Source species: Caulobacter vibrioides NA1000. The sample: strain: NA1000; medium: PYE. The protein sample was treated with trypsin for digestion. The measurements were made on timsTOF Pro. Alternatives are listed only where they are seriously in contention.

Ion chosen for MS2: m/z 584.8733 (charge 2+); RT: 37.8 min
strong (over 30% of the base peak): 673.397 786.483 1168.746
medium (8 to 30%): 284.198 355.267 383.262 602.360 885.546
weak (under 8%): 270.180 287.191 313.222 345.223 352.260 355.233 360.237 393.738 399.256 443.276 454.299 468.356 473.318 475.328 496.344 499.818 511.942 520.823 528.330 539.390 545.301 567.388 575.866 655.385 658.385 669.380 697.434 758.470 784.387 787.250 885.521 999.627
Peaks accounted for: 360.24 y(3), 473.32 y(4), 602.36 y(5), 673.40 y(6), 786.48 y(7), 393.74 y(7)^2, 885.55 y(8), 443.28 y(8)^2, 499.82 y(9)^2, 528.33 y(10)^2, 284.20 b(3), 383.26 b(4), 496.34 b(5), 567.39 b(6), 655.39 y(6)-18, 355.27 a(4), 468.36 a(5), 539.39 a(6), 575.87 p-18^2, 270.18 int GLV
Proposed sequence: LGLVLAEIGRK
Assignment confidence: almost certain
Alternatives: none
PTMs: none
Elemental formula: C53H97N15O14
Calculated mass: 1167.7339 Da
Mass error: -1.6 ppm
Backbone bonds with an ion: 8 of 10
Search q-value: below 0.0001
From protein: Trigger factor (tig, B8GX17)
Protein positions: 359-369
Species: Caulobacter vibrioides
Neutral mass: 1167.732 Da
Stretches of unproven order: G9-K11